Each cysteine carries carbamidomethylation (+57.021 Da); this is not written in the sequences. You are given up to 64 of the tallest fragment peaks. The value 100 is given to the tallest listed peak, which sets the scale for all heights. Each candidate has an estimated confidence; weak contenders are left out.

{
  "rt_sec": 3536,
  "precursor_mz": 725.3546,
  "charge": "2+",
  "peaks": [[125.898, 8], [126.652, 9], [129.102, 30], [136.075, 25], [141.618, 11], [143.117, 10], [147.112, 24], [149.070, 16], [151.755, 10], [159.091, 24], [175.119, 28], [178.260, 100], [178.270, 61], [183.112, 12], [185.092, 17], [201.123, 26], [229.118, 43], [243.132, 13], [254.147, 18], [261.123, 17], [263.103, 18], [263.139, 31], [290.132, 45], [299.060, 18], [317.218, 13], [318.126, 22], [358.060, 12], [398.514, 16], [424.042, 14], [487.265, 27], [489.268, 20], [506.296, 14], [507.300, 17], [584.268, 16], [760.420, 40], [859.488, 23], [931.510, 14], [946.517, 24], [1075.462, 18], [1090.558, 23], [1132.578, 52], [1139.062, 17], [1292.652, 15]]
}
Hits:
#1 WMADSVGTLN[+0.9840]GLGK, probability 0.95
Mods: deamidation on N10 | Calculated monoisotopic mass: 1448.6970 Da | Explained intensity: 31% | From protein: Solute carrier family 7 member 14 (SLC7A14, A0A096N7Z7) | Location: 169-182 | Neutral mass: 1448.695 Da
Ions assigned: 129.10 y1-H2O; 147.11 y1; 159.09 immonium W; 290.13 a2; 317.22 y3; 318.13 b2; 489.27 y5; 760.42 y8; 859.49 y9; 946.52 y10; 1132.58 y12

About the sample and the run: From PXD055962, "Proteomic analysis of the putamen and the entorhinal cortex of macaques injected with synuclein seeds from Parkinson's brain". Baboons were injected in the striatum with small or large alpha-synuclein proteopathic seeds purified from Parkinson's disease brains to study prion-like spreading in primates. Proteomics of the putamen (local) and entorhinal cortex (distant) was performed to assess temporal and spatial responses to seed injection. Sample conditions: organism: Papio (baboon). The protease here was trypsin. Run on Orbitrap Fusion Lumos, fragmented with HCD.